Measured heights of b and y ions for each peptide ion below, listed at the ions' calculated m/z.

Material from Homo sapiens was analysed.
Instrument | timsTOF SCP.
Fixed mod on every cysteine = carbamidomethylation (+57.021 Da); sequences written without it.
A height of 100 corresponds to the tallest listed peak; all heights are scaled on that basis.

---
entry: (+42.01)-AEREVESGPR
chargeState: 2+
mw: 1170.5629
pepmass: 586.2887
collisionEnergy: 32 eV
Mz: [399.199, 416.225, 545.268, 644.336, 756.352, 773.379, 843.384, 900.406]
intensity: [50, 22, 100, 61, 70, 40, 72, 53]
ion: ["b3", "y4", "y5", "y6", "b6", "y7", "b7", "b8"]

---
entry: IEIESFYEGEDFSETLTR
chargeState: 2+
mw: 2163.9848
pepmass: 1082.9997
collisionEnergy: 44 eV
Mz: [243.134, 276.167, 356.218, 389.251, 485.261, 490.298, 572.293, 619.341, 706.373, 719.361, 853.441, 882.424, 968.468, 1011.467, 1068.488, 1097.511, 1154.532, 1197.531, 1283.575, 1312.558, 1446.638, 1680.739]
intensity: [75, 6, 100, 75, 70, 22, 58, 71, 15, 69, 60, 15, 26, 50, 52, 46, 59, 28, 40, 31, 28, 13]
ion: ["b2", "y2", "b3", "y3", "b4", "y4", "b5", "y5", "y6", "b6", "y7", "b7", "y8", "b8", "b9", "y9", "y10", "b10", "y11", "b11", "y12", "y14"]

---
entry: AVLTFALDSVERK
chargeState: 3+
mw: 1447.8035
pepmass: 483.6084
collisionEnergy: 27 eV
Mz: [423.738, 432.257, 532.790, 583.314, 618.357, 639.856, 733.384, 846.468, 917.505, 918.493]
intensity: [76, 57, 58, 88, 44, 73, 54, 48, 100, 36]
ion: ["y7++", "y3", "y9++", "y10++", "y5", "y11++", "y6", "y7", "y8", "b9"]

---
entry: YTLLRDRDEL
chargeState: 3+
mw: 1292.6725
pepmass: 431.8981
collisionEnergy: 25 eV
Mz: [265.118, 458.746, 515.288, 517.275, 532.273, 565.812, 581.796, 647.299]
intensity: [25, 18, 84, 19, 16, 100, 22, 18]
ion: ["b2", "y7++", "y8++", "b8++", "y4", "y9++", "b9++", "y5"]